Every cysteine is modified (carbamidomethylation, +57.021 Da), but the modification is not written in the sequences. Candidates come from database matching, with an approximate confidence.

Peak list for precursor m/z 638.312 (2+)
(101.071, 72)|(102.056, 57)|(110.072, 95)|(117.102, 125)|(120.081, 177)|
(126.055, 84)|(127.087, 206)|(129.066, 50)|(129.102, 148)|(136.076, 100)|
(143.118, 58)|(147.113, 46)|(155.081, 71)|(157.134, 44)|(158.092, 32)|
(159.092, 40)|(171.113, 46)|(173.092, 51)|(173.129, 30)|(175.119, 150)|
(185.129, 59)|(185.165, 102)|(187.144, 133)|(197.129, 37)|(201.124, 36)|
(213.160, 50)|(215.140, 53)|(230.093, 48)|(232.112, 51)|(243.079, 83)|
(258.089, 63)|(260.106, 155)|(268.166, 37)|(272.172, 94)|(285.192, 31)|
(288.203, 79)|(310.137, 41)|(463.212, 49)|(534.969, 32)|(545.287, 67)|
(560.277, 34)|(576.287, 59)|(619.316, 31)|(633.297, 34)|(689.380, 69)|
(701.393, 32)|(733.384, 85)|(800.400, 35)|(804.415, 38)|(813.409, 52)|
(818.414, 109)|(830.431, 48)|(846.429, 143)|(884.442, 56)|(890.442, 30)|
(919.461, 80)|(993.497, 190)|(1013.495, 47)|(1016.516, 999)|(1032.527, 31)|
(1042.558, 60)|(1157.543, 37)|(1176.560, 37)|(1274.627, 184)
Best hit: VCPTEILCQR, 0.99
Modifications: only the fixed ones; Matched intensity: 36%; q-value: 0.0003
Fragment ions: imm(Q) at 101.071, imm(E) at 102.056, y1-NH3 at 158.092, y1 at 175.119, a2 at 232.112, b2 at 260.106, y3 at 463.212, y4 at 576.287, y5 at 689.380, y6-H2O at 800.400, b7 at 813.409, y6 at 818.414, y7 at 919.461, y8 at 1016.516, y9 at 1176.560

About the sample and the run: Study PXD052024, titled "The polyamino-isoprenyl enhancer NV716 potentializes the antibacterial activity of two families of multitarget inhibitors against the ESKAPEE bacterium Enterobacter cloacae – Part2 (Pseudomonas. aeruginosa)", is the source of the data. Species sampled: Pseudomonas aeruginosa BWHPSA046. Recorded for this sample: strain: PAO1; material: total cell lysate; extract: streptavidin enrichment of desthiobiotin-clicked proteins. Enzyme: trypsin. The spectra were recorded on Q Exactive Plus. These are deconvoluted peaks, so an ion of higher charge, the precursor included, can appear at its 1+ m/z.